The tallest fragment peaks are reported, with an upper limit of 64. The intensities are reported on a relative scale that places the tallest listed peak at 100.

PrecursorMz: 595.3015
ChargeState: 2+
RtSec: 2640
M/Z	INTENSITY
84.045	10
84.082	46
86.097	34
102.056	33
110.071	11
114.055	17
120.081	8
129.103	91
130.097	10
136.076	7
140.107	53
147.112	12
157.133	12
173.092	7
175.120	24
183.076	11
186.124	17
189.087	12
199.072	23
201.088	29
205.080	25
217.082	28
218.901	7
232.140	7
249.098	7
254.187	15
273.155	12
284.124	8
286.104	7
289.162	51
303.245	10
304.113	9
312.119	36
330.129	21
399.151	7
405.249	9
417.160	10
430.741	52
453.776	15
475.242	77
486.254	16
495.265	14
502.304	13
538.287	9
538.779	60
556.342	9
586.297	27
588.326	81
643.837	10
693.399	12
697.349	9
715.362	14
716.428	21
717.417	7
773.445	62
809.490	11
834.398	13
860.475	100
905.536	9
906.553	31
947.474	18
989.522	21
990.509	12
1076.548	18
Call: (+42.01)-ASESGKLWGGR
Certainty: high
Chemical formula: C51H80N16O17
Calculated monoisotopic mass: 1188.5887 Da
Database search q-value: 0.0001
Source protein: Argininosuccinate lyase (ASL, P04424)
Protein's organism: Homo sapiens
Peak identities: 84.045 is imm. E-H2O, 84.082 is imm. K-NH3, 86.097 is imm. L/I, 102.056 is imm. E, 114.055 is b1+, 173.092 is a2+, 175.120 is y1+, 183.076 is b2-H2O+, 186.124 is internal-GK, 189.087 is internal-SE-CO, 199.072 is internal-SE-H2O, 201.088 is b2+, 217.082 is internal-SE, 232.140 is y2+, 273.155 is internal-SGK, 286.104 is internal-SES-H2O, 289.162 is y3+, 304.113 is internal-SES, 312.119 is b3-H2O+, 330.129 is b3+, 399.151 is b4-H2O+, 417.160 is b4+, 430.741 is y8++, 475.242 is y4+, 486.254 is y9-H2O++, 495.265 is y9++, 538.779 is y10++, 586.297 is parent-H2O++, 588.326 is y5+, 697.349 is b7-H2O+, 715.362 is b7+, 716.428 is y6+, 773.445 is y7+, 860.475 is y8+, 989.522 is y9+, 1076.548 is y10+

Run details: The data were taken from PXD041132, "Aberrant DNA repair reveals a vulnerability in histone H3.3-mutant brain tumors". Taxon: Homo sapiens. The sample: strain: U2OS; material: cells (histone gel bands from total extract). The digestion used trypsin. Fragmentation by HCD; spectra measured on Q Exactive HF.